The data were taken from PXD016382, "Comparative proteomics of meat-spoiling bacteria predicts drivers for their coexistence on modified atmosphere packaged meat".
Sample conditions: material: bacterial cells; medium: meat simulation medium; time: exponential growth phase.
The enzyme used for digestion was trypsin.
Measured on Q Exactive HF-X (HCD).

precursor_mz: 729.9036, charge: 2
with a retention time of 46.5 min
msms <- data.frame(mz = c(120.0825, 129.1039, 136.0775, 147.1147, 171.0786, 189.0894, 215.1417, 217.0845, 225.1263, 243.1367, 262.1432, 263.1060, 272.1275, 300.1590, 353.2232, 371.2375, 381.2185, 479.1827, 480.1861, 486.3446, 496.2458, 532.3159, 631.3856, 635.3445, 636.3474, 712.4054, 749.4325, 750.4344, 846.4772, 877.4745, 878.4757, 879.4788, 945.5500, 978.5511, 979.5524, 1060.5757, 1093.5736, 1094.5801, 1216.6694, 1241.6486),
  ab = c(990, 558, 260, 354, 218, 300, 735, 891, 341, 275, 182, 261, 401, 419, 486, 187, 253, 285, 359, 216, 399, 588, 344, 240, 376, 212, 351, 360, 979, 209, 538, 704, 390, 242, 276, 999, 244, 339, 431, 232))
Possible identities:
1. ELGVDVSQVGSQIK 0.99
PTMs: none | Formula: C62H107N17O23 | Error: +13.8 ppm | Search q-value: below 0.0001 | Protein match: 3-phosphoshikimate 1-carboxyvinyltransferase (aroA, A0AB35G0P4) | Measured neutral mass: 1457.793 Da | Order not shown by the fragments: E1-L2, S7-Q8, G10-I13
Explained peaks: 129.1039 [y1-H2O]; 147.1147 [y1]; 215.1417 [a2]; 225.1263 [b2-H2O]; 243.1367 [b2]; 272.1275 [int. GVD]; 300.1590 [b3]; 371.2375 [y3-NH3]; 381.2185 [b4-H2O]; 496.2458 [b5-H2O]; 532.3159 [y5]; 631.3856 [y6]; 846.4772 [y8]; 945.5500 [y9]; 1060.5757 [y10]; 1216.6694 [y12]